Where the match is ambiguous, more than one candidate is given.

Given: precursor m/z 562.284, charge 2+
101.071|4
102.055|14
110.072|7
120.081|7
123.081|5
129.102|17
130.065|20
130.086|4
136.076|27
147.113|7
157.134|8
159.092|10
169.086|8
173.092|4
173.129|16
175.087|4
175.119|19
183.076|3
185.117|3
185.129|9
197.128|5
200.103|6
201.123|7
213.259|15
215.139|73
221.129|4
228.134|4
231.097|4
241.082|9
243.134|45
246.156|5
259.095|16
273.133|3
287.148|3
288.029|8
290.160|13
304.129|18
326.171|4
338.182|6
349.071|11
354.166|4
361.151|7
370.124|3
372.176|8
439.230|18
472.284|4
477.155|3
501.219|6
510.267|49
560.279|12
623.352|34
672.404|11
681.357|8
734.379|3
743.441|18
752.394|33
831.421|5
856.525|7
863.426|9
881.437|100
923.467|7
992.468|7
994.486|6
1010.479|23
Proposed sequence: LEQ[+0.9840]EIATYR
Conf.: 99%
Other contenders: none
Modifications: deamidation on Q3 | Theoretical neutral mass: 1122.5557 Da | Bond coverage: 8 of 8 | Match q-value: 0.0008 | Observed mass: 1122.553 Da | Residues the ladder does not order: none
Assignments: immonium E 102.055; immonium Y 136.076; internal IA-CO 157.134; internal AT 173.092; y1 175.119; internal IA 185.129; a2 215.139; internal EQ[+0.9840]-CO 231.097; internal EQ[+0.9840]-H2O 241.082; b2 243.134; internal EQ[+0.9840] 259.095; y2 338.182; b3-H2O 354.166; b3 372.176; y3 439.230; b4 501.219; y4 510.267; y5 623.352; y6-H2O 734.379; y6 752.394; y7-H2O 863.426; y7 881.437; y8-H2O 992.468; y8 1010.479

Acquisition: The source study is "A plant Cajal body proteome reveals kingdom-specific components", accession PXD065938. The sample originates from Nicotiana benthamiana. Experimental condition: material: leaf; extract: streptavidin-enriched biotinylated proteins; treatment: biotin labelling; method: Q Exactive HF, top7; pooled peak list. Cleaved with trypsin. Where isotope peaks gave a fragment's charge, it was converted to its singly charged m/z.